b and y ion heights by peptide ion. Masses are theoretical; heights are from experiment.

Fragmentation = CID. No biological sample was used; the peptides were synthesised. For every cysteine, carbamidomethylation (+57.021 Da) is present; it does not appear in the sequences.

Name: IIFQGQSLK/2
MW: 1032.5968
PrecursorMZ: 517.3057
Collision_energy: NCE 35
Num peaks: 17
147.113 2 y1
227.175 254 b2
260.197 9 y2
347.229 44 y3
374.244 46 b3
404.222 321 y7^2
460.764 27 y8^2
475.287 21 y4
502.302 55 b4
532.309 175 y5
559.324 11 b5
660.367 122 y6
687.382 25 b6
774.414 10 b7
807.436 999 y7
887.499 22 b8
920.520 27 y8

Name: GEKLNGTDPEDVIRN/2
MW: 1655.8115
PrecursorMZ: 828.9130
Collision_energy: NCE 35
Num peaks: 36
289.162 25 y2
315.166 20 b3
402.246 37 y3
408.198 1 b8^2
421.722 3 y7^2
428.250 77 b4
479.235 1 y8^2
501.314 174 y4
521.246 6 b10^2
529.759 12 y9^2
542.293 57 b5
558.270 5 y10^2
599.315 165 b6
615.291 11 y11^2
616.341 79 y5
628.294 30 b12^2
671.833 10 y12^2
700.362 44 b7
735.881 196 y13^2
745.384 41 y6
762.886 210 b14^2
800.402 28 y14^2
815.389 513 b8
842.437 999 y7
912.442 4 b9
957.464 105 y8
1041.485 26 b10
1058.511 53 y9
1115.533 168 y10
1156.512 129 b11
1229.576 199 y11
1255.580 27 b12
1342.660 81 y12
1368.664 37 b13
1470.755 4 y13
1524.765 2 b14

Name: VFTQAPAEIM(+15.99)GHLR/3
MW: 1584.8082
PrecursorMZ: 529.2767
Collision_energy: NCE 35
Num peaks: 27
175.119 7 y1
213.135 2 y3^2
241.645 5 y4^2
247.144 121 b2
288.203 6 y2
315.163 9 y5^2
348.192 34 b3
371.705 36 y6^2
425.262 2 y3
436.226 10 y7^2
471.745 9 y8^2
476.250 16 b4
482.283 27 y4
520.271 232 y9^2
547.287 17 b5
555.790 240 y10^2
619.819 133 y11^2
629.319 13 y5
644.340 4 b6
649.814 4 b12^2
670.343 999 y12^2
742.403 2 y6
743.877 70 y13^2
844.420 4 b8
942.483 1 y8
957.504 1 b9
1039.535 5 y9

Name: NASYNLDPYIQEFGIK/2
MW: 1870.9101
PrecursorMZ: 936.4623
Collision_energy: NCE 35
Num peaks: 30
273.119 3 b3
317.218 22 y3
436.183 7 b4
464.287 40 y4
499.271 2 y8^2
547.798 6 y9^2
550.226 38 b5
593.329 118 y5
605.311 2 y10^2
661.853 2 y11^2
663.310 155 b6
718.875 4 y12^2
721.388 186 y6
778.337 279 b7
834.472 63 y7
875.389 7 b8
997.535 27 y8
1038.453 25 b9
1094.588 999 y9
1151.537 89 b10
1209.615 664 y10
1279.595 32 b11
1322.699 143 y11
1408.638 20 b12
1436.742 155 y12
1555.706 22 b13
1599.805 44 y13
1612.728 6 b14
1686.837 16 y14
1725.812 22 b15